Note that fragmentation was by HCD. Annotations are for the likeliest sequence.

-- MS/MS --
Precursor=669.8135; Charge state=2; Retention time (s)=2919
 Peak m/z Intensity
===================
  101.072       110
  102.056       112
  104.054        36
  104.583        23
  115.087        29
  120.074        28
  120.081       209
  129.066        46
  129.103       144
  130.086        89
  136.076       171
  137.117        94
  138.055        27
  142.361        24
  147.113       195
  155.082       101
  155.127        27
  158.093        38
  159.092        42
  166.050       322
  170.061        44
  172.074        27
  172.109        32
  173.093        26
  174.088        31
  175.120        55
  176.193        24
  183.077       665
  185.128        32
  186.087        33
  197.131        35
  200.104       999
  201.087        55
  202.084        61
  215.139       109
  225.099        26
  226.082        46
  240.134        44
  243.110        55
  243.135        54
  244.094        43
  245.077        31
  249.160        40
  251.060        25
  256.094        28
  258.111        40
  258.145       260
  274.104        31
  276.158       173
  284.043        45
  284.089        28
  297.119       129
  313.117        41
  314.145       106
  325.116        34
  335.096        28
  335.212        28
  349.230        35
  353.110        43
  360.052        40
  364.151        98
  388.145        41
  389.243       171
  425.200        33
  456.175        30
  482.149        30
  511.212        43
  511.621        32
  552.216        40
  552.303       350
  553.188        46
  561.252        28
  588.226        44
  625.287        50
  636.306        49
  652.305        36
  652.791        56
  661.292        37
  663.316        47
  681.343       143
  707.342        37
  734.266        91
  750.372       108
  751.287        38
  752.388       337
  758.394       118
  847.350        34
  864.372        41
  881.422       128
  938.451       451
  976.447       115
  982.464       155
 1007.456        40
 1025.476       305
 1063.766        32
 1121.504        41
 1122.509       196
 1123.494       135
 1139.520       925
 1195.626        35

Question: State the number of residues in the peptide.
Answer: 12 residues.

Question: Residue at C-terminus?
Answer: The residue is lysine (K).

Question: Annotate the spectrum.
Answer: 147.113 [y1], 276.158 [y2], 389.243 [y3], 552.303 [y4], 681.343 [y5], 752.388 [y6], 881.422 [y7], 938.451 [y8], 1025.476 [y9], 1139.520 [y10], 200.104 [b2], 314.145 [b3], 129.103 [y1-H2O], 130.086 [y1-NH3], 258.145 [y2-H2O], 1007.456 [y9-H2O], 1121.504 [y10-H2O], 1122.509 [y10-NH3], 561.252 [y10-H2O²⁺], 625.287 [y11-H2O²⁺], 183.077 [b2-NH3], 297.119 [b3-NH3], 172.109 [a2], 661.292 [parent-NH3²⁺], 173.093 [int(EA-CO)], 174.088 [int(NS-CO)], 201.087 [int(EA)], 202.084 [int(NS)], 215.139 [int(IE-CO)], 243.110 [int(QN)], 243.135 [int(IE)], 256.094 [int(SGE-H2O)], 258.111 [int(GEA)], 274.104 [int(SGE)], 364.151 [int(AEY)], 388.145 [int(NSGE)], 101.072 [imm. Q], 102.056 [imm. E], 136.076 [imm. Y]

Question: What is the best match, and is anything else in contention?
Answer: AQNSGEAEYIEK (0.99)

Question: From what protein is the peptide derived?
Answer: Laminin subunit beta-1 (LAMB1, P07942), residues 1663 to 1674.

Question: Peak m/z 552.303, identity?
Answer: m/z 552.303 is identified as y4, representing the last 4 residues (YIEK), charge 1+.